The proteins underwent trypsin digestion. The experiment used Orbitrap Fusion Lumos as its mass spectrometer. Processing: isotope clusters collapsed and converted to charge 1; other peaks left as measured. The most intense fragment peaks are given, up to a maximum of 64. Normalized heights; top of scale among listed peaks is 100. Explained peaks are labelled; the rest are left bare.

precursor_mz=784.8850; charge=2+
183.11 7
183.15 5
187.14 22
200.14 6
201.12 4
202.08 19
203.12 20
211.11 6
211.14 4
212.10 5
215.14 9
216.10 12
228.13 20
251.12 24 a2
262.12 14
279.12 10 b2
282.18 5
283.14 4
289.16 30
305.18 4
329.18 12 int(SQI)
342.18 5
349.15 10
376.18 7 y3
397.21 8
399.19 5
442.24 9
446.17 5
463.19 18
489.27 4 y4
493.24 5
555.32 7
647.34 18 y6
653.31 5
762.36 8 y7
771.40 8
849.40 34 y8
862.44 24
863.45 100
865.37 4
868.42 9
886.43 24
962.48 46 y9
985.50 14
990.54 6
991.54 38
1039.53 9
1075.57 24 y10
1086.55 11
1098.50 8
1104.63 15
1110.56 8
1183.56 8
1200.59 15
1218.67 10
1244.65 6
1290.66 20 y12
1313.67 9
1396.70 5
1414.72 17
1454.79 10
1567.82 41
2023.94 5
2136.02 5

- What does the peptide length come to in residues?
  The peptide has 14 residues.

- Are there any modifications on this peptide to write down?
  Nope.

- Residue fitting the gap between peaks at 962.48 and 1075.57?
  Delta = 113.09; match: leucine or isoleucine (L/I) (residue mass 113.08).

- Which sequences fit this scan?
  FMSQILSDGTLNDK
Reliability: 99%
Other possibilities: -

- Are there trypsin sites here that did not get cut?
  No missed cleavages.

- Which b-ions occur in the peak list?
  b2.